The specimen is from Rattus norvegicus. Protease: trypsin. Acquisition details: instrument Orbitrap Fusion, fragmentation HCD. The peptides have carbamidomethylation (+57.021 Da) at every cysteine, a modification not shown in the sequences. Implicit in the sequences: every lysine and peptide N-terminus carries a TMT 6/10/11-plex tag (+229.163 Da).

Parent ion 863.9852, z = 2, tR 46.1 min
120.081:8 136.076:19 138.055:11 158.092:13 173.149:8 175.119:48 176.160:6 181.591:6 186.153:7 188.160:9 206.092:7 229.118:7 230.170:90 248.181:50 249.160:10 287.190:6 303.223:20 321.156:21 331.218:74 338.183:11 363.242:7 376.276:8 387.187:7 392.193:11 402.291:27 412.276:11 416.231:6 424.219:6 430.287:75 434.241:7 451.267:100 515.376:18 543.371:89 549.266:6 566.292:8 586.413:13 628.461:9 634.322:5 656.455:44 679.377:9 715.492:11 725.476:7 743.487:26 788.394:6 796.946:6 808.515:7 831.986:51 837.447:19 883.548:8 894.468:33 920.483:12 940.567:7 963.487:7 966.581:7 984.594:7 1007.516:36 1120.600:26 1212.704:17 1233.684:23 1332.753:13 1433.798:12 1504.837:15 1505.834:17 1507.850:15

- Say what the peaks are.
  175.119 [y(1) +R], 338.183 [y(2) +Y], 451.267 [y(3) +L], 566.292 [y(4) +D], 679.377 [y(5) +I], 837.447 [y(7) +GT], 331.218 [b(1) +T], 430.287 [b(2) +V], 543.371 [b(3) +L], 656.455 [b(4) +L], 743.487 [b(5) +S], 158.092 [y(1)-NH3], 321.156 [y(2)-NH3], 434.241 [y(3)-NH3], 549.266 [y(4)-NH3], 920.483 [y(8)-CH4SO], 1007.516 [y(9)-CH4SO], 1120.600 [y(10)-CH4SO], 1233.684 [y(11)-CH4SO], 1332.753 [y(12)-CH4SO], 412.276 [b(2)-H2O], 725.476 [b(5)-H2O], 883.548 [b(7)-CH4SO], 984.594 [b(8)-CH4SO], 1212.704 [b(10)-CH4SO], 303.223 [a(1)], 402.291 [a(2)], 515.376 [a(3)], 628.461 [a(4)], 715.492 [a(5)], 831.986 [p-CH4SO^2+], 229.118 [internal ID], 387.187 [internal GTID], 136.076 [Y immonium], 230.170 [whole tag]

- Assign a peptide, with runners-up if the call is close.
  1) TVLLSM[+15.9949]GTIDLYR - high, 99%

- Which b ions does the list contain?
  b1, b2, b3, b4 and b5.

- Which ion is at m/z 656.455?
  The signal at m/z 656.455 corresponds to b(4), namely the first 4 residues (TVLL), charge 1+.